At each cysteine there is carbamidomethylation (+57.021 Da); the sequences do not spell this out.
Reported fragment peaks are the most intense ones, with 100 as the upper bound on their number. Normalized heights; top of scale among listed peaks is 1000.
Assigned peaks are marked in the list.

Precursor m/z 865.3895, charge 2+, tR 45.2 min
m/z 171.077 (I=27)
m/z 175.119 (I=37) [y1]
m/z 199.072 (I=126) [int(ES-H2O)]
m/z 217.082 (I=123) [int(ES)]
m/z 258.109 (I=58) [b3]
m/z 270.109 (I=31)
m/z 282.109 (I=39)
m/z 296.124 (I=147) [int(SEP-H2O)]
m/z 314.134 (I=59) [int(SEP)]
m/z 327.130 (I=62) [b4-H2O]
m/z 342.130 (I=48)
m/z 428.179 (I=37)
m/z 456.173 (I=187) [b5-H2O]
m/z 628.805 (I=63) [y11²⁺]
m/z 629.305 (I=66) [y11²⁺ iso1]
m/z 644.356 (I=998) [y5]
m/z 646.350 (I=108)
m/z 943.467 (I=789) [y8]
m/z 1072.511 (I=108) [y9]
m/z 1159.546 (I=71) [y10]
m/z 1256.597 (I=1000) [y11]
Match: AGESEPSEPSDPVLCR
Confidence in the match: fairly confident
Modifications: only the fixed ones; Calculated mass: 1728.7625 Da; Error: +1.1 ppm; Explained intensity: 93%; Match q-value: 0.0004; Protein match: Titin (Ttn, A2ASS6); Protein positions: 15852-15867; Protein's organism: Mus musculus; Measured neutral mass: 1728.764 Da; Stretches of unproven order: A1-E3, S4-E5, P9-D11, P12-C15

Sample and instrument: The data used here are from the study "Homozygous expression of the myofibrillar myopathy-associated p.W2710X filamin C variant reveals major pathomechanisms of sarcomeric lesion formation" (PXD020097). Material from Mus musculus was analysed. Experimental condition: material: soleus muscle fiber sarcoplasm, laser-microdissected; extract: tryptic digest. Protease: trypsin. MS used: Q Exactive.